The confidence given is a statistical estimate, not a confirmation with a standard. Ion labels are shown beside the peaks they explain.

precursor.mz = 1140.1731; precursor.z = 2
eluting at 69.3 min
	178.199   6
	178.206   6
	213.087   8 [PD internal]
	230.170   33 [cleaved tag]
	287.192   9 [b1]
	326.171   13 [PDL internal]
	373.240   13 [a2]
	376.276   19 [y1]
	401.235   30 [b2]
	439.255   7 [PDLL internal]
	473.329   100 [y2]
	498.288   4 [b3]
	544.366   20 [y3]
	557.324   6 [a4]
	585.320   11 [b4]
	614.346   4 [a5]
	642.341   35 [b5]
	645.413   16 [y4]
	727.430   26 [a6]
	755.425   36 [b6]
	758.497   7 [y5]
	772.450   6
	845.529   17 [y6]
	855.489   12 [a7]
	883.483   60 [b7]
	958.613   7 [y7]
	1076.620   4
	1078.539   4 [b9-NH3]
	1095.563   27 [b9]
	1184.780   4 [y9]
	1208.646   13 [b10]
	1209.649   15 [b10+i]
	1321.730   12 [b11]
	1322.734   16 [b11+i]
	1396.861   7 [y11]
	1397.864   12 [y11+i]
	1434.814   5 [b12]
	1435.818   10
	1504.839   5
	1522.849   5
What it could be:
1. (tmt)-GNPSGIQPDLLISLTAPK(tmt) 99%
Modified residues: a TMT 6/10/11-plex tag on the N-terminus and a TMT 6/10/11-plex tag on K18
Molecular formula: C97[13C]8H177N23[15N]2O30
Calculated monoisotopic mass: 2278.3302 Da
From protein: NAD(P)H-hydrate epimerase (Naxe, Q8K4Z3)
Position in protein: 222-239
Species: Mus musculus
Precursor neutral mass: 2278.332 Da
Order not fixed by the main ion series: P8-D9

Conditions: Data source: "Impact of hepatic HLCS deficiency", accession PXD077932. Sample from Mus musculus. Sample details: run type: fraction series; material: liver; genotype: Hlcs floxed; time: 24 h fasted; tmt mix: eGFP-injected control and iCre-injected Hlcs liver knockout; fraction: 11. Proteins were digested with trypsin. Fragmentation by HCD; spectra measured on Orbitrap Fusion Lumos.